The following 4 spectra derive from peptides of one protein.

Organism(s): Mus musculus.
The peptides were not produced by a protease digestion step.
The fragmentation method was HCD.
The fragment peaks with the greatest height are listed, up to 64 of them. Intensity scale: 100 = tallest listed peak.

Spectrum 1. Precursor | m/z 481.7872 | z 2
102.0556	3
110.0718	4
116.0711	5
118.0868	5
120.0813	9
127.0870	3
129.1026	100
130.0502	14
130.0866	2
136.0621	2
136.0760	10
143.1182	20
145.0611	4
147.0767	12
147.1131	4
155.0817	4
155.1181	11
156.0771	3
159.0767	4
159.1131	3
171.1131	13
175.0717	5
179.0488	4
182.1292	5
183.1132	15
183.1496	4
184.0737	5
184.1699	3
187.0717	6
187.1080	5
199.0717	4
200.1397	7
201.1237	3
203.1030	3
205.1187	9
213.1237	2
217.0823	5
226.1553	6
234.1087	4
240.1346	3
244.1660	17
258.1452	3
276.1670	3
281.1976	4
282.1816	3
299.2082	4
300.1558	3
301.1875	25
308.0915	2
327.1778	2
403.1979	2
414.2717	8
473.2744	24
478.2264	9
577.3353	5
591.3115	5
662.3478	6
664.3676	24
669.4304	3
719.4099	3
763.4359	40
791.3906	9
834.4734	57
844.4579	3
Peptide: KAVSYLGPK [high, 99%]
Peaks accounted for:
147.1131 y1
244.1660 y2
301.1875 y3
414.2717 y4
577.3353 y5
664.3676 y6
763.4359 y7
834.4734 y8
200.1397 b2
299.2082 b3
719.4099 b7
129.1026 y1-H2O
130.0866 y1-NH3
226.1553 y2-H2O
182.1292 b2-H2O
183.1132 b2-NH3
281.1976 b3-H2O
282.1816 b3-NH3
473.2744 precursor-NH3²⁺
127.0870 internal GP-CO
143.1182 internal AV-CO
155.0817 internal GP
159.1131 internal VS-CO
171.1131 internal AV
187.1080 internal VS
240.1346 internal AVS-H2O
258.1452 internal AVS
136.0760 imm Y

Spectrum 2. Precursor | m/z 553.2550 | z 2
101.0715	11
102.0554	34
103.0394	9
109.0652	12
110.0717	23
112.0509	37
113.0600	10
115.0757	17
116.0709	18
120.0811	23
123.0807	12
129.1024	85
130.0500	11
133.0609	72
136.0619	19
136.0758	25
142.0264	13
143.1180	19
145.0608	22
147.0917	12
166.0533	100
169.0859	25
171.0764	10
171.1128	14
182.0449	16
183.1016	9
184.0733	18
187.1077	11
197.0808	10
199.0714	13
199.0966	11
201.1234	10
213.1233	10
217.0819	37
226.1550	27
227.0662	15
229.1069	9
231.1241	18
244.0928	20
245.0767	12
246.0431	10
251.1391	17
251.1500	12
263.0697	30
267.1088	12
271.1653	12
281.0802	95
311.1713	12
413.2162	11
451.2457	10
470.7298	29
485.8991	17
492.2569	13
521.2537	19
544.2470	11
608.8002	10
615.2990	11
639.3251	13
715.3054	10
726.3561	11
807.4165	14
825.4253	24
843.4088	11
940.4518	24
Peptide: PKHEFSVDM[+15.9949] [high, 99%]
Peaks accounted for:
166.0533 y1
281.0802 y2
226.1550 b2
492.2569 b4
639.3251 b5
726.3561 b6
825.4253 b7
413.2162 b7²⁺
940.4518 b8
470.7298 b8²⁺
217.0819 y2-CH4SO
263.0697 y2-H2O
807.4165 b7-H2O
521.2537 precursor-CH4SO²⁺
544.2470 precursor-H2O²⁺
102.0554 imm E
110.0717 imm H
120.0811 imm F

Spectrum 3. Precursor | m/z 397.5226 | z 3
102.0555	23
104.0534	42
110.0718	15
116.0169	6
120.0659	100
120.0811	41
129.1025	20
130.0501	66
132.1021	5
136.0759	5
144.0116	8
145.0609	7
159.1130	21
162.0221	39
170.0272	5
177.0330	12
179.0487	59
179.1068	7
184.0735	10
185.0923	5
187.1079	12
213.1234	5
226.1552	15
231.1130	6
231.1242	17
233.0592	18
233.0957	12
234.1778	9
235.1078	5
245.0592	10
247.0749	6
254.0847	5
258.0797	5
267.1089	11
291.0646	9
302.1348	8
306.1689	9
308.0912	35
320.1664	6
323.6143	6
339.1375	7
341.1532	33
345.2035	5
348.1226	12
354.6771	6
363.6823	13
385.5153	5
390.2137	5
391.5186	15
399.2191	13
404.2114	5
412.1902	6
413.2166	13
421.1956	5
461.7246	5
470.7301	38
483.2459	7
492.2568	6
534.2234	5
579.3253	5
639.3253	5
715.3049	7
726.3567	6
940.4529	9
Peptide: PKHEFSVDMT [high, 99%]
Peaks accounted for:
120.0659 y1
226.1552 b2
492.2568 b4
639.3253 b5
320.1664 b5²⁺
726.3567 b6
363.6823 b6²⁺
413.2166 b7²⁺
940.4529 b8
470.7301 b8²⁺
102.0555 y1-H2O
233.0957 y2-H2O
348.1226 y3-H2O
534.2234 y5-H2O
345.2035 b3-H2O
354.6771 b6-H2O²⁺
404.2114 b7-H2O²⁺
461.7246 b8-H2O²⁺
391.5186 precursor-H2O³⁺
159.1130 internal SV-CO
187.1079 internal SV
235.1078 internal FS
247.0749 internal DM
267.1089 internal HE
302.1348 internal SVD
104.0534 imm M
110.0718 imm H
120.0811 imm F

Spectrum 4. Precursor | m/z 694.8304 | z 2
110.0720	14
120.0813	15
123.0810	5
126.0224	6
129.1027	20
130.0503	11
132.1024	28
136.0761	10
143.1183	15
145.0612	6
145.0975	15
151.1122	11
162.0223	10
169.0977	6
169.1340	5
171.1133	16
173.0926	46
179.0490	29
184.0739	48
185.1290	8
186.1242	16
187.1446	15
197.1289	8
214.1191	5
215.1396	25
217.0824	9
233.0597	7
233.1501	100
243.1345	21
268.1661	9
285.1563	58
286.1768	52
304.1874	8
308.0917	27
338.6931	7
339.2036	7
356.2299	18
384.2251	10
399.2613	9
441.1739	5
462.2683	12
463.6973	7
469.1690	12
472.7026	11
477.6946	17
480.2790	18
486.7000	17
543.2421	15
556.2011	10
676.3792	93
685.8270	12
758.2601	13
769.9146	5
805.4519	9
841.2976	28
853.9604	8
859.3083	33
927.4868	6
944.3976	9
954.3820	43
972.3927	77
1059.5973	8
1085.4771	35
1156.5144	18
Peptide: DSEHSSDTLLATL [high, 99%]
Peaks accounted for:
132.1024 y1
233.1501 y2
304.1874 y3
469.1690 b4
556.2011 b5
758.2601 b7
859.3083 b8
972.3927 b9
486.7000 b9²⁺
1085.4771 b10
543.2421 b10²⁺
1156.5144 b11
215.1396 y2-H2O
286.1768 y3-H2O
399.2613 y4-H2O
841.2976 b8-H2O
954.3820 b9-H2O
477.6946 b9-H2O²⁺
441.1739 a4
944.3976 a9
685.8270 precursor-H2O²⁺
145.0975 internal AT-CO
173.0926 internal AT
185.1290 internal LA
217.0824 internal SE
110.0720 imm H

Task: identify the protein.
Copper transport protein ATOX1 (Atox1, O08997).

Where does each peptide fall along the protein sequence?
PKHEFSVDM (2-10), PKHEFSVDMT (2-11), DSEHSSDTLLATL (43-55), KAVSYLGPK (60-68).

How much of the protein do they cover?
The peptides cover 32 of the 68 residues, i.e. 47%.